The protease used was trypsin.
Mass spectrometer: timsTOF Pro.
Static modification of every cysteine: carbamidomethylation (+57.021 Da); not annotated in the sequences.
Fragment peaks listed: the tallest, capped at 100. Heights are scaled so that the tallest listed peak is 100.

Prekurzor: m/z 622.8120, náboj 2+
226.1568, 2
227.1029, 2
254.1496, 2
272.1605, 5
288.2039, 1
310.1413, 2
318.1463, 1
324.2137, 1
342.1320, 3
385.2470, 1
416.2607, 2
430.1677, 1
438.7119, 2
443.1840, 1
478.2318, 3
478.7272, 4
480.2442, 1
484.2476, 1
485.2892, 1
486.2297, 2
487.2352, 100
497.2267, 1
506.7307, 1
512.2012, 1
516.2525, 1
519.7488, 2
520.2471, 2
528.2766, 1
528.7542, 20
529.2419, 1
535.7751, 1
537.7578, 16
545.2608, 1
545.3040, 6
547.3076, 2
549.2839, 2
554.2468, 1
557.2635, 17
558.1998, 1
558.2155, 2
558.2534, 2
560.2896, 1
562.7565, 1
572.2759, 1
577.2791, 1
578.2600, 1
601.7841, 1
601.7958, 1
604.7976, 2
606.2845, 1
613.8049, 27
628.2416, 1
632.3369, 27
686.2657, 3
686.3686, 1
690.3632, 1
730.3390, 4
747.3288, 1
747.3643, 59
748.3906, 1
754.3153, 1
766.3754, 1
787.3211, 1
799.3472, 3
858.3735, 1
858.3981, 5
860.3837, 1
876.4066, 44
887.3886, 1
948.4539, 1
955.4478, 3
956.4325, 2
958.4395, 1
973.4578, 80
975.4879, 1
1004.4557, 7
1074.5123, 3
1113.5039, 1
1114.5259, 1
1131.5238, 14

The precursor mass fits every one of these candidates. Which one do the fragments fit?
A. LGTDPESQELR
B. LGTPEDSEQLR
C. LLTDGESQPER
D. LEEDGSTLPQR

B

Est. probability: 0.99
Explained peaks:
int. PE: 227.1029
b(3)-H2O: 254.1496
b(3): 272.1605
y(2): 288.2039
int. PED: 342.1320
y(3): 416.2607
y(7)^2: 438.7119
y(8)-H2O^2: 478.2318
b(5)-H2O: 480.2442
y(8)^2: 487.2352
y(4)-NH3: 528.2766
y(9)-H2O^2: 528.7542
y(9)-NH3^2: 529.2419
y(9)^2: 537.7578
y(4): 545.3040
y(10)-H2O^2: 557.2635
precursor-H2O^2: 613.8049
y(5): 632.3369
int. PEDSEQ: 686.2657
y(6)-NH3: 730.3390
y(6): 747.3643
y(7)-H2O: 858.3981
y(7): 876.4066
y(8)-H2O: 955.4478
y(8)-NH3: 956.4325
y(8): 973.4578
y(9): 1074.5123
y(10): 1131.5238